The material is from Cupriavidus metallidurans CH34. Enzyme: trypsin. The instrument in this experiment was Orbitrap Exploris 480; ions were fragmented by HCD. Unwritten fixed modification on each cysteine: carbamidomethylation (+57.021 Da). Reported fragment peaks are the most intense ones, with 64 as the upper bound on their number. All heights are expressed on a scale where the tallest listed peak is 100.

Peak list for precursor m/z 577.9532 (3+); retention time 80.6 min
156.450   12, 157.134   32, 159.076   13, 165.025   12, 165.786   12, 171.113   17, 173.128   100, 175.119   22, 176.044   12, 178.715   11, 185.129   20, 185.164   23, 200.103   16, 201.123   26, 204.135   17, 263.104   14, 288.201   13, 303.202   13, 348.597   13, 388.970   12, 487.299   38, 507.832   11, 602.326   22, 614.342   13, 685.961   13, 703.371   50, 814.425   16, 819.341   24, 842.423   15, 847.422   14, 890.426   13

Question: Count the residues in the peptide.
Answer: Its length is 15 residues.

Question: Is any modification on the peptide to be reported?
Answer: None to report.

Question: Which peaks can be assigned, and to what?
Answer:
175.12: y1
263.10: b2
288.20: y2
487.30: y4
602.33: y5
703.37: y6
819.34: b7

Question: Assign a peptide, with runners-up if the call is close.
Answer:
* FDFSHNAPLTDAQIR (prob. 0.99)

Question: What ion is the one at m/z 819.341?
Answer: That peak, m/z 819.341, is b7: the first 7 residues (FDFSHNA), charge 1+.

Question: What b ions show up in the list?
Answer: b2 and b7.

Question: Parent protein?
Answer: Alanine--tRNA ligase (alaS, Q1LQ59), residues 596 to 610.

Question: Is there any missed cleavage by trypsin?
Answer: The peptide contains none.